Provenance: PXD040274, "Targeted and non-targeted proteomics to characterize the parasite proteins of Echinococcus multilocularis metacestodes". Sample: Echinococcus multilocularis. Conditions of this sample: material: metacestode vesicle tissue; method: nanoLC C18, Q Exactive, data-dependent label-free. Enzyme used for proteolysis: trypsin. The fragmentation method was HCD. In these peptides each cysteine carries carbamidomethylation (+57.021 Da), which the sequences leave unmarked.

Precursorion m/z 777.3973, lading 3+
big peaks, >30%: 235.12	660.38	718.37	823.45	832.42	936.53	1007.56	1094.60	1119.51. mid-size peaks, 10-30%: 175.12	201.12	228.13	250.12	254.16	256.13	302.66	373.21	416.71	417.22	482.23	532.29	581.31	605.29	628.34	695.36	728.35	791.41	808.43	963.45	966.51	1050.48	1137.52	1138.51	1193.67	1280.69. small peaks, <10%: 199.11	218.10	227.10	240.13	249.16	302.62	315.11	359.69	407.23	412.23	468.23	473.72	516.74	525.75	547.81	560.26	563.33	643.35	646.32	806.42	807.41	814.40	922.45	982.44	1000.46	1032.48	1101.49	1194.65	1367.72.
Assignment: HPPCIINMSSVSAIYPRPYK, very strong
Precursor error: -0.5 ppm
Explained intensity: 74%
Bond coverage: 14 of 19
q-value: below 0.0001
Precursor neutral mass: 2329.170 Da
Stretches of unproven order: H1-P2, P3-I5, P18-K20
Labelled peaks:
228.13 internal IN
235.12 b(2)
254.16 internal PR
359.69 b(6)^2
407.23 y(3)
412.23 y(6)^2
416.71 b(7)^2
468.23 internal PPCI
473.72 b(8)-NH3^2
482.23 b(8)^2
516.74 b(9)-H2O^2
525.75 b(9)^2
547.81 y(9)^2
560.26 b(10)-H2O^2
563.33 y(4)
581.31 internal PPCII
605.29 b(5)
643.35 y(5)-NH3
660.38 y(5)
695.36 internal PPCIIN
718.37 b(6)
806.42 y(6)-NH3
814.40 b(7)-H2O
823.45 y(6)
832.42 b(7)
936.53 y(7)
963.45 b(8)
1007.56 y(8)
1032.48 b(9)-H2O
1050.48 b(9)
1094.60 y(9)
1119.51 b(10)-H2O
1137.52 b(10)
1193.67 y(10)
1280.69 y(11)
1367.72 y(12)